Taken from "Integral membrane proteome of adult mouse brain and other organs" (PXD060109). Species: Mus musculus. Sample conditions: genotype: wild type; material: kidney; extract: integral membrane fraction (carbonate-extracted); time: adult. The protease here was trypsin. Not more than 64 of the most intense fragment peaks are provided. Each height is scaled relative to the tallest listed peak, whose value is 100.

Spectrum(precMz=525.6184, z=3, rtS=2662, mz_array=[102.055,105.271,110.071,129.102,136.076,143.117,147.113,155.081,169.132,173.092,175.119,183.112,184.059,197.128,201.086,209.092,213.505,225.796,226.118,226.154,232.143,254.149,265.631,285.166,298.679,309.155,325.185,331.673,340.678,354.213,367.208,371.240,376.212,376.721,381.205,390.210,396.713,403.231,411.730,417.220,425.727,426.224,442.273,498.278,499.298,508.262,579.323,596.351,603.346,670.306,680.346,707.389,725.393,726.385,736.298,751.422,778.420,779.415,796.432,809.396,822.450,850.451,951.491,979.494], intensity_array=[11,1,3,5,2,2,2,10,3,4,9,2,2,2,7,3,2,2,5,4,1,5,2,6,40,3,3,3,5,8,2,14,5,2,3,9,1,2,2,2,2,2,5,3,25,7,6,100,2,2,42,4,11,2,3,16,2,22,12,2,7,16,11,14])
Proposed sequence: RQPGSPGVAEPGAPVR [0.99]
Elemental formula: C67H111N23O21
Theoretical neutral mass: 1573.8325 Da
Backbone bonds with an ion: 9 of 15
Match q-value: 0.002
Source protein: Solute carrier family 35 (UDP-N-acetylglucosamine (UDP-GlcNAc) transporter), member 3 (Slc35a3, E9Q3V2)
Species: Mus musculus
Observed mass: 1573.833 Da
Termini: one end was not made by the enzyme
Peak labels:
102.055,imm. E
155.081,int. PG
169.132,int. PV-CO
173.092,int. AE-CO
175.119,y1
197.128,int. PV
201.086,int. AE
226.118,int. QP
254.149,int. PGV
285.166,b2
298.679,y6++
325.185,int. PGVA
331.673,b7-H2O++
340.678,b7++
354.213,y3-NH3
371.240,y3
381.205,b8-H2O++
390.210,b8++
417.220,b9-NH3++
425.727,b9++
442.273,y4
499.298,y5
508.262,b5-H2O
579.323,y6-NH3
596.351,y6
680.346,b7
707.389,y7-H2O
725.393,y7
751.422,a8
778.420,y8-H2O
779.415,b8
796.432,y8
850.451,b9
979.494,b10